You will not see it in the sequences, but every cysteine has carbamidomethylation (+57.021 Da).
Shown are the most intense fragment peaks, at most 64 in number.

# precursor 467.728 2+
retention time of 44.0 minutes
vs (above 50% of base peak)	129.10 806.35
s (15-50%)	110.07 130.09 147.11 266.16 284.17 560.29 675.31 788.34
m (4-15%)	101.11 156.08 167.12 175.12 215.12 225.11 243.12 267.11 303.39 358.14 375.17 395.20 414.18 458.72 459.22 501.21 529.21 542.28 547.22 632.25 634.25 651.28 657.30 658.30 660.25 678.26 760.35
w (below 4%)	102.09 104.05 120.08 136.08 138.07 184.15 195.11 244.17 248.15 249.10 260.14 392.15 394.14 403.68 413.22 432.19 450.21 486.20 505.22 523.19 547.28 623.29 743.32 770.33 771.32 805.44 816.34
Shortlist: {"KMDFEHK": "firm"}
PTMs: none; Matched intensity: 80%; Bonds covered: 6 of 6; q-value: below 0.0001; Neutral mass: 933.441 Da; Residues whose order the peaks leave open: none
Annotation: 147.11 -> y1 +K, 284.17 -> y2 +H, 413.22 -> y3 +E, 560.29 -> y4 +F, 675.31 -> y5 +D, 806.35 -> y6 +M, 403.68 -> y6^2, 260.14 -> b2 +KM, 375.17 -> b3 +D, 651.28 -> b5 +FE, 788.34 -> b6 +H, 129.10 -> y1-18, 130.09 -> y1-17, 266.16 -> y2-18, 395.20 -> y3-18, 542.28 -> y4-18, 657.30 -> y5-18, 243.12 -> b2-17, 358.14 -> b3-17, 505.22 -> b4-17, 634.25 -> b5-17, 770.33 -> b6-18, 771.32 -> b6-17, 101.11 -> a1, 623.29 -> a5, 760.35 -> a6, 458.72 -> p-18^2, 459.22 -> p-17^2, 249.10 -> internal EH-18, 267.11 -> internal EH, 392.15 -> internal DFE, 394.14 -> internal MDF, 414.18 -> internal FEH, 523.19 -> internal MDFE, 529.21 -> internal DFEH, 104.05 -> immonium M, 110.07 -> immonium H, 120.08 -> immonium F

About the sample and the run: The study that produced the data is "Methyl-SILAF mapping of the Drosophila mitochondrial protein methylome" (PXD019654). This one is from Drosophila melanogaster. Protease: trypsin. Precursors were fragmented using HCD.